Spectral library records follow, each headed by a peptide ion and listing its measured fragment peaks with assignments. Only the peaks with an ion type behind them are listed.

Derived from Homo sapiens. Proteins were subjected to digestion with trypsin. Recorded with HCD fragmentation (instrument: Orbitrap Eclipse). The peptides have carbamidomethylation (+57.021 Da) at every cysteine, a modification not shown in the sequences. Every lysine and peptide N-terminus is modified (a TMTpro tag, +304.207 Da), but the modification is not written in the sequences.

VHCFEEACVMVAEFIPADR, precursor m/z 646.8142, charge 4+
120.081 <71.4> "F immonium", 175.119 <43.4> "y1", 201.087 <13.3> "internal EA", 229.621 <17.3> "y4++", 305.214 <19.5> "whole tag"
351.190 <15.9> "b3++", 404.283 <25.3> "b1", 424.724 <21.0> "b4++", 441.210 <26.5> "y4-NH3", 458.236 <100.0> "y4"
489.245 <45.5> "b5++", 541.342 <27.4> "b2", 553.766 <56.7> "b6++", 571.320 <21.9> "y5", 589.286 <99.4> "b7++"
669.301 <43.8> "b8++", 669.802 <64.8> "b8++ isotope", 718.388 <26.9> "y6", 718.836 <20.1> "b9++", 719.336 <25.3> "b9++ isotope"
847.431 <23.6> "y7", 918.468 <36.2> "y8", 919.469 <38.2> "y8 isotope", 1017.535 <14.8> "y9"
Chance of being right: 99%